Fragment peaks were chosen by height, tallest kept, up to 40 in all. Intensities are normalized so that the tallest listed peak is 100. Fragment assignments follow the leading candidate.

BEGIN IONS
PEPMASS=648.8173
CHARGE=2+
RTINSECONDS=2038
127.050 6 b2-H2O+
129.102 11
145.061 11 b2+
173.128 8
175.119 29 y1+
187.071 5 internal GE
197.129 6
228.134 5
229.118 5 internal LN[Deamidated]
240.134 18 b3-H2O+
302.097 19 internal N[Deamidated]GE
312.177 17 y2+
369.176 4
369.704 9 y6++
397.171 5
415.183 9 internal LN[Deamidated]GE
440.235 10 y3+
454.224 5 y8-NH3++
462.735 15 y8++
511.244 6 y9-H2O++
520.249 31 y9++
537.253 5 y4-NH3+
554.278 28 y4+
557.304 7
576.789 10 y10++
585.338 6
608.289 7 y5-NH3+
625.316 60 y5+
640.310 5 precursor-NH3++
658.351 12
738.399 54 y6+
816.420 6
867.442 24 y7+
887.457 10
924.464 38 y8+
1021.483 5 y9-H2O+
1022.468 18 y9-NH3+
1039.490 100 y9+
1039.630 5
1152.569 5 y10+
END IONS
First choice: GSLN[Deamidated]GELANQHR
Assignment confidence: 99%
Alternatives: -
Formula: C52H85N19O20; Theoretical neutral mass: 1295.6218 Da; Bonds covered: 10 of 11; Measured neutral mass: 1295.620 Da

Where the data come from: The sample under study is from Marchantia polymorpha. The protease used was trypsin. Fragmentation by HCD; spectra measured on Orbitrap Exploris 480.